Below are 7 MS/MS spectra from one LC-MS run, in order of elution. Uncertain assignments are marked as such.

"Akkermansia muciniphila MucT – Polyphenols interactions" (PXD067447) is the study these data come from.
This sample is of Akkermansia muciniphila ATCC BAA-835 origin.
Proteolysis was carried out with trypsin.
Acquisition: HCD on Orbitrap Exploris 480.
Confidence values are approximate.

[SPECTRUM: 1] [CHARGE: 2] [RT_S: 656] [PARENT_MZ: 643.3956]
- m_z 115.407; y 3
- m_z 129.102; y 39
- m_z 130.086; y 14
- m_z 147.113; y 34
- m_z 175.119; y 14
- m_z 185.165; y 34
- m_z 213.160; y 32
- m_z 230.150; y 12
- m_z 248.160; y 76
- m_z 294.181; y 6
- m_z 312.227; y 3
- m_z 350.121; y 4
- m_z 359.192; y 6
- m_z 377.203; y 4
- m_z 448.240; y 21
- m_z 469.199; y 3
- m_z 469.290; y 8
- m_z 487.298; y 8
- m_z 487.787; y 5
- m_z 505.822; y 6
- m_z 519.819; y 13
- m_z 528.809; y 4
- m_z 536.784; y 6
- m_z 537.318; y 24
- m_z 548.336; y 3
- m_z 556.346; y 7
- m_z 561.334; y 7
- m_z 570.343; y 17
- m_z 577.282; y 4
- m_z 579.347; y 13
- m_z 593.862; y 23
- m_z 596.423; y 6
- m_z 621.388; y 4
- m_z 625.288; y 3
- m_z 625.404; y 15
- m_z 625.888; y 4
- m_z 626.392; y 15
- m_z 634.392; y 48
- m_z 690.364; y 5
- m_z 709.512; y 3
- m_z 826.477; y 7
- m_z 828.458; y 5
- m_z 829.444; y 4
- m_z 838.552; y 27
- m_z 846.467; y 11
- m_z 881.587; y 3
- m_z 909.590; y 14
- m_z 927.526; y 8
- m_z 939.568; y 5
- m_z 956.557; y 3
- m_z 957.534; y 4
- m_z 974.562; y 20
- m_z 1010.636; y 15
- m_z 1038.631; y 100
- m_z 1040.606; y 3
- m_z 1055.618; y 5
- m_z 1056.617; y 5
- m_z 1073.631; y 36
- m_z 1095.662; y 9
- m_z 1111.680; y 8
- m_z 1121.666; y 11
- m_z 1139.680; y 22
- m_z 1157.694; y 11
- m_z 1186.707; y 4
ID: VLVKRIEAETK
Est. probability: 99%
Other possibilities: none in contention
Fragment annotation: b(9) (1038.63); y(2) (248.16); prec-H2O++ (634.39); y(1)-H2O (129.10); y(9) (1073.63); a(2) (185.17); y(1) (147.11); b(2) (213.16); b(7) (838.55); y(9)++ (537.32); y(10)++ (593.86); b(10) (1139.68); y(4) (448.24); y(8) (974.56); b(10)++ (570.34); a(9) (1010.64); b(8) (909.59); y(1)-NH3 (130.09); b(9)++ (519.82); y(2)-H2O (230.15); y(7) (846.47); b(10)-H2O (1121.67); a(10) (1111.68); b(10)-H2O++ (561.33); y(3)-H2O (359.19); b(5) (596.42); y(9)-H2O iso1 (1056.62); y(6) (690.36); y(7)-H2O (828.46); y(8)++ (487.79); y(9)-H2O (1055.62); y(5) (577.28); y(3) (377.20); y(10) (1186.71); y(8)-NH3 (957.53); y(7)-NH3 (829.44); y(9)-NH3++ (528.81); a(8) (881.59); b(6) (709.51); b(3) (312.23); y(8)-H2O (956.56)

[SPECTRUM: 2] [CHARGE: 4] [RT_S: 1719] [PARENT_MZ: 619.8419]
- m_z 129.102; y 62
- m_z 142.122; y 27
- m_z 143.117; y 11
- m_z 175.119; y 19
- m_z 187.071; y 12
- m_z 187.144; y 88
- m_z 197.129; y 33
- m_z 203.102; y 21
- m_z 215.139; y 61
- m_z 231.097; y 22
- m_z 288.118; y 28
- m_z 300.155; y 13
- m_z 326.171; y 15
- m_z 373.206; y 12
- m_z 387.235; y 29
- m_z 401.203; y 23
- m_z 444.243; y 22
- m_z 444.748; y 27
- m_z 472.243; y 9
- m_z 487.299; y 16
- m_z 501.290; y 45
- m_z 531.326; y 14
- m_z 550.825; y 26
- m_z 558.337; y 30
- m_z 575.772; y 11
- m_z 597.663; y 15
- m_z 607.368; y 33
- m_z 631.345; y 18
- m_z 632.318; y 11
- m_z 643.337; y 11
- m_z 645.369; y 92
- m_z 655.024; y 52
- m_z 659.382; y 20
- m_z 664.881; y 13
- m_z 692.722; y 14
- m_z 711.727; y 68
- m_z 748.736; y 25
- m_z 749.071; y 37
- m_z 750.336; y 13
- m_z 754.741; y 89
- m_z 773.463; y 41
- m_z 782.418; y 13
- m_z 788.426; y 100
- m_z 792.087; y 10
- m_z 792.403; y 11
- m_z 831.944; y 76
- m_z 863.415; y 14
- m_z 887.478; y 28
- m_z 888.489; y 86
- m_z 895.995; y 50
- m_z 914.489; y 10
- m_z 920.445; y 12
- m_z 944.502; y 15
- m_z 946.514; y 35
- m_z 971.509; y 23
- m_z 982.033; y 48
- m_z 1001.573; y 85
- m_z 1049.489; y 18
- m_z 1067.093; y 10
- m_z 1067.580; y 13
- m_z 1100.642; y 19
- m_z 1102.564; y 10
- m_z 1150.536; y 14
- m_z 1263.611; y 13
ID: ITEGIATKGNYDLVLDKSAQALR
Est. probability: 99%
Other possibilities: none in contention
Fragment annotation: y(22)+++ (788.43); y(6) (645.37); y(21)+++ (754.74); a(2) (187.14); y(8) (888.49); y(9) (1001.57); y(15)++ (831.94); y(20)+++ (711.73); b(2) (215.14); y(18)+++ (655.02); y(16)++ (896.00); y(18)++ (982.03); y(9)++ (501.29); y(7) (773.46); y(17)++ (946.51); y(11)++ (607.37); b(2)-H2O (197.13); y(5) (558.34); y(7)++ (387.24); y(16)-NH3++ (887.48); internal-TEG (288.12); y(8)++ (444.75); y(10)++ (550.83); b(4) (401.20); internal-TE (231.10); internal-LDKS (444.24); internal-TE-CO (203.10); y(10) (1100.64); y(1) (175.12); y(17)+++ (631.35); y(4) (487.30); y(16)+++ (597.66); b(3)-H2O (326.17); y(19)+++ (692.72); y(12)++ (664.88); internal-EGI (300.16); b(12) (1263.61); internal-EG (187.07); a(4) (373.21); b(12)++ (632.32); y(20)++ (1067.09)

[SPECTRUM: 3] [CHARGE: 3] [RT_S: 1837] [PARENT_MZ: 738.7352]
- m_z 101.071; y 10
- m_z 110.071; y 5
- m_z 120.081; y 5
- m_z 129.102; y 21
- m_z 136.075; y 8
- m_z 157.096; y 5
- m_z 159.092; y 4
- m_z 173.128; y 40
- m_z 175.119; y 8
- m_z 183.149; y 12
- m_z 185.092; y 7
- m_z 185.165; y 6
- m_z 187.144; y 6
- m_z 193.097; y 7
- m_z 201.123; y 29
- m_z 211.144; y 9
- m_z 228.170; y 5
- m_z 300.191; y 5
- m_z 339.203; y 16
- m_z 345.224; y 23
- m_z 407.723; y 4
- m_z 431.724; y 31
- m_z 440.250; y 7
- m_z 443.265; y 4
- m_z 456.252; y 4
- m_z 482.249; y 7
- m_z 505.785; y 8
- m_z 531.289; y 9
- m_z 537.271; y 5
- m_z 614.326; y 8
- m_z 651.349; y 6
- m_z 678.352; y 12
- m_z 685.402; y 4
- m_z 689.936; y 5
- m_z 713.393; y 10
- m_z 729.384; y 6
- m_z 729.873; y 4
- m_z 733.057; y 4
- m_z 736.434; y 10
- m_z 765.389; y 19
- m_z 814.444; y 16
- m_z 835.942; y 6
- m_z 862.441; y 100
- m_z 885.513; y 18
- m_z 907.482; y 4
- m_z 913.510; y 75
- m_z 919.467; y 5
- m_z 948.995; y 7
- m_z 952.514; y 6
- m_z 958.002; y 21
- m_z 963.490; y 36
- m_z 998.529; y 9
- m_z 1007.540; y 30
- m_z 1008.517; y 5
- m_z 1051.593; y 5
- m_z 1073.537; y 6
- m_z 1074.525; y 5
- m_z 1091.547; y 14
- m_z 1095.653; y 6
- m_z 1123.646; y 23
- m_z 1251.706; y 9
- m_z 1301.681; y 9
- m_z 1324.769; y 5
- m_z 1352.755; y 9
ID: SIVTQREVPLQTPSFADGLR
Est. probability: 99%
Other possibilities: none in contention
Fragment annotation: y(8) (862.44); b(8) (913.51); a(2) (173.13); y(9) (963.49); y(8)++ (431.72); y(18)++ (1007.54); b(2) (201.12); y(3) (345.22); b(10) (1123.65); y(17)++ (958.00); y(7) (765.39); a(8) (885.51); internal-PLQ (339.20); b(7) (814.44); y(10) (1091.55); y(6) (678.35); internal-PL-CO (183.15); immonium Q (101.07); internal-PL (211.14); b(12) (1352.76); b(11) (1251.71); y(18)-H2O++ (998.53); y(5) (531.29); y(12) (1301.68); y(1) (175.12); b(9)++ (505.79); y(9)++ (482.25); internal-PS (185.09); internal-PLQT (440.25); y(17)-H2O++ (949.00); y(12)++ (651.35); y(10)-H2O (1073.54); a(10) (1095.65); y(10)-NH3 (1074.53); y(10)-H2O++ (537.27); immonium F (120.08); internal-PS-CO (157.10); b(3) (300.19); y(16)++ (907.48); b(6) (685.40); prec-NH3+++ (733.06); b(7)++ (407.72)

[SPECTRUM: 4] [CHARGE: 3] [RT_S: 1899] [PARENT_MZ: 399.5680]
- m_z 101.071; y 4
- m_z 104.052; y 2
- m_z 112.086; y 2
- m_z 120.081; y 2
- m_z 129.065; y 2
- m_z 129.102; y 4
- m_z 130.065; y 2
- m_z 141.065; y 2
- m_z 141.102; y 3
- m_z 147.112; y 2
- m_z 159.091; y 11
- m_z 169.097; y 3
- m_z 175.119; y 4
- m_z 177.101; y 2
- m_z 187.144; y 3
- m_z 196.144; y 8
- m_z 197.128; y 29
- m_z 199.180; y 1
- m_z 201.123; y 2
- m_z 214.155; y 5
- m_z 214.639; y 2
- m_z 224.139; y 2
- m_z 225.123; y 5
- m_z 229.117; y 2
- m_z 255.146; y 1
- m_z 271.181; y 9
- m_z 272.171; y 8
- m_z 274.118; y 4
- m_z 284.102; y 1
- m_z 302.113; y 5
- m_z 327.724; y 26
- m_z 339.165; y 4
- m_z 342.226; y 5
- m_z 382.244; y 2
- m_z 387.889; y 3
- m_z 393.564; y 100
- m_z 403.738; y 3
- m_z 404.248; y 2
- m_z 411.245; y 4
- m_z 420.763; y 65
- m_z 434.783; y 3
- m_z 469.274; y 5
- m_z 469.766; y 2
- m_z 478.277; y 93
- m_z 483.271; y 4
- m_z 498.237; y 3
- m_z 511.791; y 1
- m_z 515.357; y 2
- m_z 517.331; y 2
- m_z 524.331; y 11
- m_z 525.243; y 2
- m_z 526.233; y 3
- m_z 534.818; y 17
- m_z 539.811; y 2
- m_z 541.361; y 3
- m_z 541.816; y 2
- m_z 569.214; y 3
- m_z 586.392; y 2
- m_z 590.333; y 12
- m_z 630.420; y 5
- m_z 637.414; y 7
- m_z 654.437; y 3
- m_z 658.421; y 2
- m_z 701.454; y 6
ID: QLDWLLRPR
Est. probability: 99%
Other possibilities: none in contention
Fragment annotation: prec-H2O+++ (393.56); y(7)++ (478.28); y(6)++ (420.76); y(5)++ (327.72); y(8)++ (534.82); y(4)-NH3 (524.33); immonium W (159.09); y(4)++ (271.18); y(2) (272.17); y(5)-NH3 (637.41); b(2)-NH3 (225.12); y(7)-H2O++ (469.27); internal-DW (302.11); a(2) (214.16); internal-DW-CO (274.12); y(1) (175.12); y(3)-NH3 (411.25); b(3)-H2O (339.17); a(1) (101.07); y(5) (654.44); y(4) (541.36); b(4)-NH3 (526.23); immonium R-NH3 (112.09); b(4)-H2O (525.24); y(7)-NH3++ (469.77); internal-LD-CO (201.12); b(2)-H2O (224.14); y(3)++ (214.64); internal-LD (229.12); y(2)-NH3 (255.15); b(8)++ (511.79)

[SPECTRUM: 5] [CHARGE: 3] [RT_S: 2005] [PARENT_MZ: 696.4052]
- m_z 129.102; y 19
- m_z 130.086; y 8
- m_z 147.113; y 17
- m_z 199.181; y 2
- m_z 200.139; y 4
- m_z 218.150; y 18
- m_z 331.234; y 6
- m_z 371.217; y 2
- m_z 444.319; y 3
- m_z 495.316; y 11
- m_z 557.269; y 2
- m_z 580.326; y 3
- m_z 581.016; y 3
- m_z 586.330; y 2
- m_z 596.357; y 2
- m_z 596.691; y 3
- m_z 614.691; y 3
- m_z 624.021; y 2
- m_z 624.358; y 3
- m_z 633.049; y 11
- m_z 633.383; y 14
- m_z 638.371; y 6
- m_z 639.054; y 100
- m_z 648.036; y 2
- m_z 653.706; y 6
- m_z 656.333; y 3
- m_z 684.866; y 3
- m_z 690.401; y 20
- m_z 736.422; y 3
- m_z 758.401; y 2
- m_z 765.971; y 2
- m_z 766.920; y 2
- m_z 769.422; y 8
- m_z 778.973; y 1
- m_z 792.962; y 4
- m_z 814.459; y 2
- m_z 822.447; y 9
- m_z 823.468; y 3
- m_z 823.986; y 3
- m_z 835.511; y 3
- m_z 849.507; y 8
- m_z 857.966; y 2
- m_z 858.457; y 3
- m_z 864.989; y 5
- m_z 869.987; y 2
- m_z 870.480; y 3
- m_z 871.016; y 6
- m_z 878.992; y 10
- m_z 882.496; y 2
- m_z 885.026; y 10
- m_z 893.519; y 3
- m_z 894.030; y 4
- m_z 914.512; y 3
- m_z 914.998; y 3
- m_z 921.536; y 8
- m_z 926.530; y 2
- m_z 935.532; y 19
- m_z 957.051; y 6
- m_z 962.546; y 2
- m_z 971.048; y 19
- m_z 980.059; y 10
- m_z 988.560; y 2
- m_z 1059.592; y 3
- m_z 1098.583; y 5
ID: GDLRDVLLSENRFKLLAK
Est. probability: 99%
Other possibilities: none in contention
Fragment annotation: y(16)+++ (639.05); prec-H2O+++ (690.40); b(16)++ (935.53); b(17)++ (971.05); y(1)-H2O (129.10); y(2) (218.15); y(1) (147.11); y(8)++ (495.32); b(15)++ (878.99); b(14)++ (822.45); y(1)-NH3 (130.09); b(7) (769.42); y(3) (331.23); b(10) (1098.58); y(2)-H2O (200.14); b(6) (656.33); b(15)-NH3++ (870.48); y(4) (444.32); b(12)++ (684.87); b(8) (882.50); b(16)-H2O++ (926.53); b(5) (557.27); y(13)++ (765.97); b(15)-H2O++ (869.99); b(13)++ (758.40); b(17)-NH3++ (962.55)

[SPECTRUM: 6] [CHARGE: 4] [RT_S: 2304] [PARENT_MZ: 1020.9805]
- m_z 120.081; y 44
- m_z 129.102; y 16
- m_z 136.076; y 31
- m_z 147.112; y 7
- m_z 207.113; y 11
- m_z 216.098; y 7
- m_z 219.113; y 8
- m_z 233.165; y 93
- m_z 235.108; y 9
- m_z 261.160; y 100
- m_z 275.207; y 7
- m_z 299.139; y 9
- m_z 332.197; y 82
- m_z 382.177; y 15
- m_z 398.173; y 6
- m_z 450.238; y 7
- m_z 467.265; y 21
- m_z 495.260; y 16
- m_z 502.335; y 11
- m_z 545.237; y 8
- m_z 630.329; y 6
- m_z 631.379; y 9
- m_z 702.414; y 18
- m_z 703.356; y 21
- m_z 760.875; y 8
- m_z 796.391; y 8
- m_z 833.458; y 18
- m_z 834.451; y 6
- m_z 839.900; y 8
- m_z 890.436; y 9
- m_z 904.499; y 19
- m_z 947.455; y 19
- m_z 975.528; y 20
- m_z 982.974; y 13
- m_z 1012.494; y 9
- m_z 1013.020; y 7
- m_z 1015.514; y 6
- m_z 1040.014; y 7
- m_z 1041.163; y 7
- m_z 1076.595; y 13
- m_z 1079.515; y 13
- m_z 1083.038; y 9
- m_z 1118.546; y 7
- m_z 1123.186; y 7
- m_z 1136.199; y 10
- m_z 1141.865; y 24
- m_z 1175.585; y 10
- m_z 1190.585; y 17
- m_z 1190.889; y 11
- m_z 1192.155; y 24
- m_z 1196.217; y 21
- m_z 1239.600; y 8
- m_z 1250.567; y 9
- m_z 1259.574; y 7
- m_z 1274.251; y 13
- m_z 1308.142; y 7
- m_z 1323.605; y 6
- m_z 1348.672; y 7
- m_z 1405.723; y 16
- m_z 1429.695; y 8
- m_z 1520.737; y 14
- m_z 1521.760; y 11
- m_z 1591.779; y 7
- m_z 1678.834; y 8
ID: IFAYYGMDYVDQHELASLANTSADGGTNTAAMAENLKK
Est. probability: 99%
Other possibilities: none in contention
Fragment annotation: b(2) (261.16); a(2) (233.17); b(3) (332.20); immonium F (120.08); immonium Y (136.08); y(33)+++ (1141.87); y(34)+++ (1196.22); a(4) (467.27); y(14)++ (703.36); y(9) (975.53); y(8) (904.50); y(19)++ (947.46); y(7) (833.46); y(6) (702.41); y(1)-H2O (129.10); y(14) (1405.72); b(4) (495.26); internal-FAY (382.18); y(15) (1520.74); y(20)++ (982.97); y(10) (1076.60); y(36)+++ (1274.25); y(4) (502.34); internal-AY-CO (207.11); internal-AY (235.11); y(35)+++ (1250.57); y(18)++ (890.44); y(22)++ (1083.04); y(5) (631.38); internal-FAYY (545.24); y(28)++ (1429.70); y(15)++ (760.88); y(25)++ (1239.60); y(17)++ (839.90); y(17) (1678.83); y(16)++ (796.39); internal-FA (219.11); y(13)+++ (450.24); internal-NT (216.10); y(2) (275.21); y(1) (147.11); y(16) (1591.78); y(23)++ (1118.55); y(26)++ (1308.14); y(13) (1348.67); internal-AYY (398.17)

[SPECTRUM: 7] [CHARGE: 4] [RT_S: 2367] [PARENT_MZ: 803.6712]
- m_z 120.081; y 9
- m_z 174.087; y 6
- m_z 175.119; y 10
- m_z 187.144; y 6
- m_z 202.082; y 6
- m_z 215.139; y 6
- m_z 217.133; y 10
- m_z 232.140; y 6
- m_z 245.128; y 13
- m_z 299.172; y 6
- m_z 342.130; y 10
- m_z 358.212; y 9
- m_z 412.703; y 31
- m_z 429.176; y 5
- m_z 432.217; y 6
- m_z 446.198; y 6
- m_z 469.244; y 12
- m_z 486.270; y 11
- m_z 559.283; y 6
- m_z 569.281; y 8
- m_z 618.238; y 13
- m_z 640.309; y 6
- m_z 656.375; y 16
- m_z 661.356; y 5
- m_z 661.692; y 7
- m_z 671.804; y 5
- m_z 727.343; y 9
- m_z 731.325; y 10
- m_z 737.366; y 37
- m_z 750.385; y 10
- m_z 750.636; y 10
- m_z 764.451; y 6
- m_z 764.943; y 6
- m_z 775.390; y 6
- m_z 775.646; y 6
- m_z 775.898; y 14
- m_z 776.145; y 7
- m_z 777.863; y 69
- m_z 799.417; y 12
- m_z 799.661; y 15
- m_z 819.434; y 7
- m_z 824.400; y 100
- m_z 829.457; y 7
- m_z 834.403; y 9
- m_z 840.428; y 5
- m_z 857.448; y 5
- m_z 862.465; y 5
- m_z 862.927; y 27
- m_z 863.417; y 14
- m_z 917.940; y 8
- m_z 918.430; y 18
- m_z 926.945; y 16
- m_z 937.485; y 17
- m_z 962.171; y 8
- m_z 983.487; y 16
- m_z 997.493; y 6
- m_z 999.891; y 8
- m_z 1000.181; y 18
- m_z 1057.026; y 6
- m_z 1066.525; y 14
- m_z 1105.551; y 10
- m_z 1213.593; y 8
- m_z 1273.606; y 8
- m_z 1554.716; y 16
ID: LTNADLEKMVDTSHEWIIERTGIVERR
Est. probability: 60%
Other possibilities: none in contention
Fragment annotation: b(17)-H2O++ (983.49); b(16)-H2O++ (926.95); prec-NH3++++ iso1 (799.66); prec-NH3++++ (799.42); y(1) (175.12); b(11)-NH3 (1213.59); y(16)+++ iso1 (661.69); b(2) (215.14); y(12)++ (764.45); a(2) (187.14); y(16)+++ (661.36)
Likely also present: NSPFLQGLPDEFELPSAHAEGR/3 at m/z 804.39, with b(2) (202.08); y(2) (232.14); y(4) (432.22); y(5) (569.28); y(7) (727.34); y(8) (824.40); b(8) (857.45); y(9) (937.49); y(10) (1066.53); y(14) (1554.72)